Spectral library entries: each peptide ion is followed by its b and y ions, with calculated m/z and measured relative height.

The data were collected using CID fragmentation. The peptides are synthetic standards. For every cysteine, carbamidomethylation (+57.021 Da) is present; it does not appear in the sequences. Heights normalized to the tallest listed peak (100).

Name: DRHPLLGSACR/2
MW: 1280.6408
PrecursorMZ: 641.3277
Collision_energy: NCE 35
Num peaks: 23
272.135 5 b2
310.169 1 b5++
332.166 1 y6++
335.150 1 y2
395.222 1 b7++
406.187 1 y3
409.194 2 b3
437.234 1 y8++
493.219 1 y4
505.764 2 y9++
550.240 4 y5
554.272 1 b10++
583.814 100 y10++
619.331 6 b5
663.324 2 y6
732.415 3 b6
776.408 2 y7
789.437 1 b7
873.461 17 y8
876.469 1 b8
947.506 1 b9
1010.520 16 y9
1107.536 3 b10

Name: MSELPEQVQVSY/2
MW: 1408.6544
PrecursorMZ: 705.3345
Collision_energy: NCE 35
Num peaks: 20
219.080 2 b2
269.113 24 y2
348.122 12 b3
368.182 7 y3
461.206 48 b4
496.240 41 y4
558.259 10 b5
595.309 19 y5
687.302 21 b6
723.367 6 y6
815.360 23 b7
852.410 3 y7
914.429 55 b8
949.463 100 y8
1042.487 16 b9
1062.547 4 y9
1141.556 39 b10
1191.589 1 y10
1228.588 9 b11
1278.621 1 y11

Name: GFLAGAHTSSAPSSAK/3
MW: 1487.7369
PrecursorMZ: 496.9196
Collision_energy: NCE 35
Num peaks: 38
147.113 1 y1
205.097 13 b2
218.150 1 y2
245.137 2 y5++
280.656 1 y6++
305.182 1 y3
318.181 18 b3
327.672 1 b7++
367.688 1 y8++
378.195 1 b8++
389.218 15 b4
392.214 1 y4
418.211 2 y9++
421.711 7 b9++
446.240 2 b5
465.227 2 b10++
486.741 6 y10++
489.267 6 y5
500.746 1 b11++
517.277 1 b6
522.259 4 y11++
549.272 1 b12++
550.770 64 y12++
560.304 1 y6
586.289 91 y13++
592.788 1 b13++
636.304 1 b14++
642.831 100 y14++
647.336 4 y7
654.336 1 b7
671.823 1 b15++
734.368 1 y8
755.383 7 b8
835.416 1 y9
842.416 1 b9
929.448 1 b10
972.474 1 y10
1000.485 1 b11

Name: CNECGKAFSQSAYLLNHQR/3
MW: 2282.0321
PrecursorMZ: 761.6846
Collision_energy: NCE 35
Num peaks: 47
220.622 1 y3++
275.081 11 b2
303.178 24 y2
334.185 6 y5++
375.139 1 b6++
390.727 10 y6++
404.123 23 b3
440.236 28 y3
472.259 26 y7++
484.192 2 b8++
507.778 10 y8++
551.294 19 y9++
554.279 91 y4
564.154 12 b4
615.323 9 y10++
621.176 10 b5
635.253 9 b11++
658.839 26 y11++
667.363 100 y5
670.772 25 b12++
732.373 46 y12++
749.271 9 b6
767.892 10 y13++
780.448 68 y6
808.845 14 b14++
820.308 8 b7
865.387 10 b15++
922.409 4 b16++
943.511 79 y7
967.376 10 b8
990.938 6 b17++
1004.987 6 y17++
1014.548 21 y8
1054.408 14 b9
1054.968 14 b18++
1101.580 21 y9
1182.467 4 b10
1229.639 4 y10
1269.499 2 b11
1316.671 2 y11
1340.536 5 b12
1463.739 1 y12
1503.599 2 b13
1534.776 2 y13
1616.683 1 b14
1729.767 1 b15
1843.810 1 b16

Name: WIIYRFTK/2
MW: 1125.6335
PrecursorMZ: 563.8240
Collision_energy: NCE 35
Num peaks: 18
248.160 3 y2
276.169 1 y4++
300.171 25 b2
357.700 1 y5++
366.713 1 b5++
395.229 3 y3
413.255 5 b3
414.242 12 y6++
440.247 1 b6++
470.784 8 y7++
551.330 10 y4
576.318 1 b4
714.393 39 y5
732.419 4 b5
827.477 100 y6
879.488 4 b6
940.561 8 y7
980.535 10 b7

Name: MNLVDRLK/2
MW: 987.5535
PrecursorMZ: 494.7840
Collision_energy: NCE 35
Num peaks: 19
147.113 2 y1
246.091 61 b2
260.197 3 y2
266.166 1 y4++
315.700 1 y5++
359.175 44 b3
365.189 1 b6++
372.242 15 y6++
416.298 51 y3
421.731 1 b7++
429.264 41 y7++
458.243 7 b4
531.325 59 y4
573.270 16 b5
630.393 100 y5
729.371 11 b6
743.477 79 y6
842.455 26 b7
857.520 21 y7

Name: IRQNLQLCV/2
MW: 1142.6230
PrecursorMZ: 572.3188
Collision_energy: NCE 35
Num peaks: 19
270.192 4 b2
278.117 42 y2
313.193 1 b5++
377.222 2 b6++
391.201 32 y3
398.251 2 b3
433.764 9 b7++
512.294 6 b4
513.779 100 b8++
515.777 1 y8++
519.260 22 y4
625.378 34 b5
632.344 3 y5
746.387 1 y6
753.437 56 b6
866.521 73 b7
874.445 6 y7
1026.551 3 b8
1030.546 1 y8

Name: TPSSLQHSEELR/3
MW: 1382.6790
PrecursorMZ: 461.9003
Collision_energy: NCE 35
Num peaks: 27
175.119 1 y1
199.108 5 b2
209.126 1 y3++
286.140 1 b3
288.203 6 y2
317.164 1 y5++
373.172 1 b4
376.190 3 b7++
385.693 100 y6++
417.246 1 y3
419.706 2 b8++
449.723 15 y7++
484.228 1 b9++
486.256 1 b5
506.265 3 y8++
546.288 2 y4
548.749 2 b10++
549.781 5 y9++
593.297 38 y10++
605.291 1 b11++
614.314 1 b6
633.320 4 y5
641.823 6 y11++
751.373 1 b7
770.379 1 y6
898.438 1 y7
1011.522 1 y8

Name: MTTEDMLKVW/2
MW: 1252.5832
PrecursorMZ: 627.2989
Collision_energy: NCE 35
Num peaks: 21
205.097 33 y1
233.095 5 b2
304.166 34 y2
334.143 1 b3
432.261 33 y3
463.186 5 b4
475.720 4 b8++
511.255 13 y8++
525.254 13 b9++
545.345 15 y4
561.779 3 y9++
578.213 8 b5
676.385 10 y5
709.253 6 b6
791.412 20 y6
822.337 29 b7
920.455 8 y7
950.432 41 b8
1021.502 23 y8
1049.501 100 b9
1122.550 4 y9

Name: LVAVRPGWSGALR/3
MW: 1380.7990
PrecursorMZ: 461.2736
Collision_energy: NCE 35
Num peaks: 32
175.119 1 y1
208.634 1 y4++
213.160 100 b2
252.150 2 y5++
270.187 2 b5++
284.197 11 b3
288.203 1 y2
318.713 1 b6++
345.190 1 y6++
347.224 1 b7++
359.240 1 y3
373.701 1 y7++
383.265 6 b4
416.262 8 y4
422.227 8 y8++
440.264 11 b8++
483.780 5 b9++
500.278 21 y9++
503.294 6 y5
512.290 1 b10++
539.366 3 b5
547.809 1 b11++
549.812 41 y10++
604.351 1 b12++
634.865 59 y12++
636.419 6 b6
689.373 1 y6
693.441 1 b7
746.394 1 y7
843.447 1 y8
879.520 1 b8
966.552 1 b9

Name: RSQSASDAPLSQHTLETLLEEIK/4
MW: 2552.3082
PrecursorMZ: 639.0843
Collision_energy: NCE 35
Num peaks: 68
195.123 1 y3++
230.119 1 b4++
244.140 1 b2
260.197 3 y2
265.638 2 b5++
309.154 1 b6++
316.187 1 y5++
366.667 6 b7++
372.199 2 b3
389.239 4 y3
402.186 20 b8++
423.253 4 y7++
450.712 5 b9++
455.888 3 b13+++
459.231 4 b4
485.268 2 y12+++
487.774 2 y8++
489.571 3 b14+++
507.254 7 b10++
514.279 2 y13+++
518.282 16 y4
527.266 5 b15+++
530.268 11 b5
544.316 3 y9++
550.770 3 b11++
570.280 6 b16+++
584.324 74 y15+++
594.840 13 y10++
603.962 16 b17+++
608.003 10 y16+++
614.799 8 b12++
617.300 16 b6
631.366 43 y5
641.657 1 b18+++
646.346 1 y17+++
663.369 2 y11++
675.356 6 y18+++
679.352 19 b19+++
683.329 3 b13++
699.035 1 y19+++
722.366 6 b20+++
727.398 5 y12++
728.046 4 y20+++
732.327 14 b7
744.450 8 y6
765.380 18 b21+++
770.914 15 y13++
790.395 7 b15++
799.743 3 y22+++
803.075 42 b22+++
803.364 42 b8
827.457 11 y14++
845.498 9 y7
854.916 12 b16++
875.983 100 y15++
905.440 24 b17++
911.501 4 y16++
961.982 10 b18++
969.015 7 y17++
974.540 4 y8
1012.531 10 y18++
1013.501 4 b10
1018.524 3 b19++
1087.625 1 y9
1091.566 1 y20++
1100.533 1 b11
1147.567 3 b21++
1228.592 1 b12

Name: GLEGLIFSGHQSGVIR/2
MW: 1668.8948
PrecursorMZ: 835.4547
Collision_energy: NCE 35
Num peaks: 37
288.203 2 y2
300.155 1 b3
357.177 2 b4
387.271 1 y3
427.236 1 y8++
444.293 4 y4
470.261 11 b5
506.267 1 b10++
531.325 13 y5
544.286 5 y10++
570.296 1 b11++
583.345 7 b6
600.828 11 y11++
642.323 2 b13++
657.370 5 y12++
659.383 17 y6
685.881 25 y13++
730.413 6 b7
748.399 17 b15++
750.402 17 y14++
796.442 15 y7
806.944 1 y15++
817.445 10 b8
853.464 36 y8
874.467 1 b9
940.496 53 y9
1011.526 11 b10
1087.564 100 y10
1139.584 11 b11
1200.648 37 y11
1226.616 5 b12
1283.638 1 b13
1313.732 2 y12
1370.754 2 y13
1382.706 4 b14
1495.790 8 b15
1499.797 1 y14

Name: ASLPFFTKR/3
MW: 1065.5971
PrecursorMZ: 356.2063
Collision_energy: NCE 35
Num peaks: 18
159.076 11 b2
175.119 1 y1
202.634 1 y3++
272.160 2 b3
276.169 1 y4++
303.214 1 y2
369.213 1 b4
398.229 100 y6++
404.262 1 y3
446.750 1 b8++
454.771 87 y7++
498.287 50 y8++
516.282 1 b5
551.330 1 y4
663.350 1 b6
698.398 1 y5
795.451 1 y6
908.535 1 y7

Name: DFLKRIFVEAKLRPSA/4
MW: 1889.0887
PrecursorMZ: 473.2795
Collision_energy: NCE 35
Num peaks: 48
177.087 1 y2
224.478 1 y6+++
248.157 1 y7+++
258.494 1 b6+++
263.103 6 b2
272.166 1 y5++
274.140 2 y3
291.171 1 y8+++
324.194 1 y9+++
330.695 1 b5++
336.214 5 y6++
340.539 1 b8+++
371.732 68 y7++
376.187 1 b3
383.554 1 b9+++
387.237 1 b6++
407.233 1 b10+++
430.241 6 y4
436.253 1 y8++
460.771 1 b7++
462.945 4 y12+++
485.788 1 y9++
487.626 2 b12+++
504.282 1 b4
510.305 1 b8++
539.659 3 b13+++
543.325 100 y5
543.338 100 y14+++
559.322 2 y10++
574.827 19 b9++
592.361 4 y15+++
601.021 3 b15+++
610.345 3 b10++
615.864 3 y11++
660.383 1 b5
671.420 2 y6
674.393 5 b11++
693.914 1 y12++
742.457 1 y7
773.467 3 b6
814.504 1 y14++
857.512 1 b14++
871.500 1 y8
920.535 1 b7
970.568 1 y9
1019.604 1 b8
1148.646 1 b9
1219.683 1 b10